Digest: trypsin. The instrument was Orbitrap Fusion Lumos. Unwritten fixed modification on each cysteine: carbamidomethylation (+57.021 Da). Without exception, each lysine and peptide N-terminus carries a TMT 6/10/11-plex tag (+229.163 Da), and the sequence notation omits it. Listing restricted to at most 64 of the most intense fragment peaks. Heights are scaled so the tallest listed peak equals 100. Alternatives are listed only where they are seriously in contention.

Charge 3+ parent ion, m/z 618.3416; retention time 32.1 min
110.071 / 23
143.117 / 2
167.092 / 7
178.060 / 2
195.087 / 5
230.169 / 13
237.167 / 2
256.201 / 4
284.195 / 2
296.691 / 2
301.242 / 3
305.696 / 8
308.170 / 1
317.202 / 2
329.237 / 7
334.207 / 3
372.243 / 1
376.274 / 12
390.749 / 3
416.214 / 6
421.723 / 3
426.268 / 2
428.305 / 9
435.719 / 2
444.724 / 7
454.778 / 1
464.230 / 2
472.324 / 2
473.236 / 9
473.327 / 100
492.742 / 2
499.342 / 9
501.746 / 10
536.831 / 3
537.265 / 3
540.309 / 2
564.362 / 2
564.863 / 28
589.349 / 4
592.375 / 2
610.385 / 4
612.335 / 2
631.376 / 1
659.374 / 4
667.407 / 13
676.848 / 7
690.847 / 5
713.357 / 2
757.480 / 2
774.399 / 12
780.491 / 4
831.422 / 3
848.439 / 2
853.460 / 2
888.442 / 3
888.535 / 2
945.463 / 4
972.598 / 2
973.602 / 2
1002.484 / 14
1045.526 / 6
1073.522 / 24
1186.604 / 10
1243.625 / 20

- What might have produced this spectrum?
  1. VVACDGGGGALGHPK (99%)

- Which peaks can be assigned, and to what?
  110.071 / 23 Imm-H
143.117 / 2 ?
167.092 / 7 int(GH-CO)
178.060 / 2 ?
195.087 / 5 int(GH)
230.169 / 13 tag ion
237.167 / 2 y2²⁺
256.201 / 4 ?
284.195 / 2 ?
296.691 / 2 ?
301.242 / 3 a1
305.696 / 8 y3²⁺
308.170 / 1 int(LGH)
317.202 / 2 ?
329.237 / 7 b1
334.207 / 3 y4²⁺
372.243 / 1 ?
376.274 / 12 y1
390.749 / 3 y5²⁺
416.214 / 6 ?
421.723 / 3 ?
426.268 / 2 y6²⁺
428.305 / 9 b2
435.719 / 2 ?
444.724 / 7 ?
454.778 / 1 y7²⁺
464.230 / 2 ?
472.324 / 2 ?
473.236 / 9 ?
473.327 / 100 y2
492.742 / 2 ?
499.342 / 9 b3
501.746 / 10 ?
536.831 / 3 ?
537.265 / 3 ?
540.309 / 2 y10²⁺
564.362 / 2 ?
564.863 / 28 ?
589.349 / 4 ?
592.375 / 2 y3-H2O
610.385 / 4 y3
612.335 / 2 precursor-H2O³⁺
631.376 / 1 a4
659.374 / 4 b4
667.407 / 13 y4
676.848 / 7 ?
690.847 / 5 b13²⁺
713.357 / 2 y13²⁺
757.480 / 2 ?
774.399 / 12 b5
780.491 / 4 y5
831.422 / 3 b6
848.439 / 2 ?
853.460 / 2 ?
888.442 / 3 b7
888.535 / 2 ?
945.463 / 4 b8
972.598 / 2 ?
973.602 / 2 ?
1002.484 / 14 b9
1045.526 / 6 a10
1073.522 / 24 b10
1186.604 / 10 b11
1243.625 / 20 b12

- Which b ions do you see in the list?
  b1, b2, b3, b4, b5, b6, b7, b8, b9, b10, b11, b12 and b13.

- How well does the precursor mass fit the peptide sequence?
  A theoretical m/z of 618.3416 puts the error at -0.1 ppm.

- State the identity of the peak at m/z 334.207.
  The ion y4²⁺ accounts for m/z 334.207: the last 4 residues (GHPK), charge 2+.